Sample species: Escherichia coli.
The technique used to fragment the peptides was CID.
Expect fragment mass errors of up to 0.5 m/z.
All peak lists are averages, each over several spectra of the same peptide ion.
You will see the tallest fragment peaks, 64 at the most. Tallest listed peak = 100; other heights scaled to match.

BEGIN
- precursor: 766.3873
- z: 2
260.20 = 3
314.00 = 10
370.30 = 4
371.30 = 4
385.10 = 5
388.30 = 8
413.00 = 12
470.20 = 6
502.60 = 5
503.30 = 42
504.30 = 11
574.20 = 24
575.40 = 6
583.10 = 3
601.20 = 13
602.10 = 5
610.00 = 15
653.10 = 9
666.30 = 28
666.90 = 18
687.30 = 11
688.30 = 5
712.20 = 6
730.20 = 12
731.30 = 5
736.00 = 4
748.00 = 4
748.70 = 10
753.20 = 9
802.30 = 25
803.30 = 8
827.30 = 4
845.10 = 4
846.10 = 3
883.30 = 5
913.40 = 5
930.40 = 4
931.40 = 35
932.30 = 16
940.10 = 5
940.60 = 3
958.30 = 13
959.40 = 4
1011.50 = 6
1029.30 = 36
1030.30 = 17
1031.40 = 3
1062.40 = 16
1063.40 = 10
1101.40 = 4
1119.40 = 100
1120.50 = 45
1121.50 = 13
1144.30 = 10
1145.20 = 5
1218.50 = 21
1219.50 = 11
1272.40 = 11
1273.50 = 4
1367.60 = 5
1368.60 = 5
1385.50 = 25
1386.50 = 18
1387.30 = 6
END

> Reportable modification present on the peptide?
No, none.

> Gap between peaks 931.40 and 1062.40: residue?
The residue mass of methionine (M) is 131.04, which matches the gap of 131.00.

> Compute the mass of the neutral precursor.
By the relation M = (m/z − 1.00728) × 2, M is 1530.760 Da.

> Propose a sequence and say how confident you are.
AELVGMEDLADQIK
ID confidence: 99%

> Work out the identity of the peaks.
260.20 [y2]; 314.00 [b3]; 385.10 [a4]; 388.30 [y3]; 413.00 [b4]; 470.20 [b5]; 503.30 [y4]; 504.30 [y4 iso1]; 574.20 [y5]; 583.10 [b6-H2O]; 601.20 [b6]; 602.10 [b6 iso1]; 610.00 [y11^2+]; 666.30 [y12^2+]; 687.30 [y6]; 688.30 [y6 iso1]; 712.20 [b7-H2O]; 730.20 [b7]; 731.30 [b7 iso1]; 802.30 [y7]; 803.30 [y7 iso1]; 827.30 [b8-H2O]; 845.10 [b8]; 913.40 [y8-H2O]; 930.40 [a9]; 931.40 [y8]; 932.30 [y8 iso1]; 958.30 [b9]; 959.40 [b9 iso1]; 1011.50 [b10-H2O]; 1029.30 [b10]; 1030.30 [b10 iso1]; 1062.40 [y9]; 1063.40 [y9 iso1]; 1101.40 [y10-H2O]; 1119.40 [y10]; 1120.50 [y10 iso1]; 1144.30 [b11]; 1145.20 [b11 iso1]; 1218.50 [y11]; 1219.50 [y11 iso1]; 1272.40 [b12]; 1273.50 [b12 iso1]; 1367.60 [b13-H2O]; 1385.50 [b13]; 1386.50 [b13 iso1]

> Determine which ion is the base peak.
The ion y10 gives the peak at m/z 1119.40; it corresponds to the last 10 residues (GMEDLADQIK), charge 1+.